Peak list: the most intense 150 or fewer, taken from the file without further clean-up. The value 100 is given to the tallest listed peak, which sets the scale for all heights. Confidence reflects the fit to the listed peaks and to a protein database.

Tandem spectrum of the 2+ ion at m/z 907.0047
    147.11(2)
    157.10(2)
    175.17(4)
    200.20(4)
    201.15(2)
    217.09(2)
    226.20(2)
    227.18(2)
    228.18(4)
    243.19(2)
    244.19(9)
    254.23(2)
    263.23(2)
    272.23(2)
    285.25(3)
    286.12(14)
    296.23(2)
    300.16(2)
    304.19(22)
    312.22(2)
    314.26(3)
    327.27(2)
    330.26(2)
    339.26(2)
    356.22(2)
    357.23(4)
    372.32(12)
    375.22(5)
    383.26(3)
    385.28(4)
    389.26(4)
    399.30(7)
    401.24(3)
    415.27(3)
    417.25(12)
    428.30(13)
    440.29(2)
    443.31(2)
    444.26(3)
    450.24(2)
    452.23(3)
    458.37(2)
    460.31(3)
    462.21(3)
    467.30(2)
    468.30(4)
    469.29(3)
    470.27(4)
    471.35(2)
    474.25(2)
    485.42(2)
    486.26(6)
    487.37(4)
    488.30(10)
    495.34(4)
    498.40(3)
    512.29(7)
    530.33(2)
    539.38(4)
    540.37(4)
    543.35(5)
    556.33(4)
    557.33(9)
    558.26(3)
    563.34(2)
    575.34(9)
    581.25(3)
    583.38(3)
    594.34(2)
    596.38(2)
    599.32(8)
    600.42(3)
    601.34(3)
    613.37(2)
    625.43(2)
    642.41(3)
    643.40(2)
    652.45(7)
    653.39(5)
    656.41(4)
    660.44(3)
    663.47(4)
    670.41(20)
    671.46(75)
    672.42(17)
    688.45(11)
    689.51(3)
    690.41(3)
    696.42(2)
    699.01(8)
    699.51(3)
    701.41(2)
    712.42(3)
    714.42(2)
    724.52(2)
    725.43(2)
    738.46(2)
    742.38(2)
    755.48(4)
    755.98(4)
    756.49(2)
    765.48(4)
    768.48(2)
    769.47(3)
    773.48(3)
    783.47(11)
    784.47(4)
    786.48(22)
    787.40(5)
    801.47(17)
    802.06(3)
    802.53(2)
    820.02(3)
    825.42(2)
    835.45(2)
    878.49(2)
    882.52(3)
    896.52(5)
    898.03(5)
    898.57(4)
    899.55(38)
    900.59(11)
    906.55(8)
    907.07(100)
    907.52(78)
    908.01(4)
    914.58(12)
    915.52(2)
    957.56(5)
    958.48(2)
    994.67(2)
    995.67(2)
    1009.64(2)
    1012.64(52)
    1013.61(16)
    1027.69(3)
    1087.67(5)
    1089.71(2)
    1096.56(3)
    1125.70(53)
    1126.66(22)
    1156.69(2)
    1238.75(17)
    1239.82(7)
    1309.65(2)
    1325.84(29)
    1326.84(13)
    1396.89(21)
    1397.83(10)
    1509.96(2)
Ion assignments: [(244.19, "y2 +PK"), (372.32, "y3 +K"), (487.37, "y4 +D"), (671.46, "y6 +PS"), (786.48, "y7 +D"), (899.55, "y8 +I"), (1012.64, "y9 +I"), (1125.70, "y10 +L"), (1238.75, "y11 +L"), (1325.84, "y12 +S"), (1396.89, "y13 +A"), (699.01, "y13++"), (1509.96, "y14 +I"), (175.17, "b2 +SS"), (304.19, "b3 +E"), (417.25, "b4 +I"), (488.30, "b5 +A"), (575.34, "b6 +S"), (688.45, "b7 +L"), (801.47, "b8 +L"), (914.58, "b9 +I"), (1027.69, "b10 +I"), (226.20, "y2-H2O"), (227.18, "y2-NH3"), (556.33, "y5-H2O"), (768.48, "y7-H2O"), (769.47, "y7-NH3"), (882.52, "y8-NH3"), (994.67, "y9-H2O"), (157.10, "b2-H2O"), (286.12, "b3-H2O"), (399.30, "b4-H2O"), (670.41, "b7-H2O"), (783.47, "b8-H2O"), (896.52, "b9-H2O"), (1009.64, "b10-H2O"), (389.26, "a4"), (460.31, "a5"), (660.44, "a7"), (557.33, "b6-H2O or y5-NH3"), (672.42, "y6 iso1"), (689.51, "b7 iso1"), (784.47, "b8-H2O iso1"), (787.40, "y7 iso1"), (900.59, "y8 iso1"), (915.52, "b9 iso1"), (1013.61, "y9 iso1"), (1126.66, "y10 iso1"), (1397.83, "y13 iso1")]
Candidates, best first:
* SSEIASLLIIDPSDKPK [99%]
Chemical formula: C80H137N19O28; Explained intensity: 56%; Backbone bonds with an ion: 13 of 16; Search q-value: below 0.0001; Measured neutral mass: 1811.995 Da

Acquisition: Organism(s): Nitrosopumilus maritimus SCM1. Mid-exponential cells; proteins extracted by modified bead-beating method, trypsin digested; LC-MS/MS on Dionex nanoLC coupled to Thermo Orbitrap Fusion. Recorded for this sample: strain: SCM1; material: whole cells; medium: trace metal clean medium with 1 mM ammonia. The protease used was trypsin. The spectra were recorded on Orbitrap Fusion. Low-resolution MS/MS; allow 0.5 m/z on fragment masses.